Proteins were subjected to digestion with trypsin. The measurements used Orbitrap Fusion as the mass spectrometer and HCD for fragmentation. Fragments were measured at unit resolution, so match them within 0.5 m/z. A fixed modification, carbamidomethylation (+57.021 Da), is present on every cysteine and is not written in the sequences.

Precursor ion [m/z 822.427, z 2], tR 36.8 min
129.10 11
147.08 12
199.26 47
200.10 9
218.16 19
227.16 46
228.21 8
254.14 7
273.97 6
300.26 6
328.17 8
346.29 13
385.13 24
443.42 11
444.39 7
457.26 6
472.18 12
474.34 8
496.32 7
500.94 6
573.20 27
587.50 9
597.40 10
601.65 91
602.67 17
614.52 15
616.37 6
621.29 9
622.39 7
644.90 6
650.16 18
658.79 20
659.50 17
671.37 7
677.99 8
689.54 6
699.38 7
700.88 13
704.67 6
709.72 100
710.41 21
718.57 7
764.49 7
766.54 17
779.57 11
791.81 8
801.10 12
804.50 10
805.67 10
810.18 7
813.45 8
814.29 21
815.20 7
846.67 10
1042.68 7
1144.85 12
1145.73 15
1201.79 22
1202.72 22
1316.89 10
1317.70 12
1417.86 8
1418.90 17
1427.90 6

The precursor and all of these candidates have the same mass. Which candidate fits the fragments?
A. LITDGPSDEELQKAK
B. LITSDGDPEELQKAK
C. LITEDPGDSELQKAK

Candidate A: LITDGPSDEELQKAK. b and y ions with a match: 17 for A, 12 for B and 12 for C.

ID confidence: 99%
Identified fragments: 129.10 (y1-H2O), 147.08 (y1), 199.26 (a2), 218.16 (y2), 227.16 (b2), 300.26 (a3), 328.17 (b3), 346.29 (y3), 443.42 (b4), 457.26 (y4-NH3), 472.18 (a5 or y8-H2O^2), 474.34 (y4), 573.20 (y10^2), 587.50 (y5), 597.40 (b6), 601.65 (y11^2), 658.79 (y12^2), 699.38 (y6-NH3), 709.72 (y13^2), 813.45 (prec-H2O^2), 814.29 (prec-NH3^2), 1144.85 (y10), 1201.79 (y11), 1316.89 (y12), 1417.86 (y13)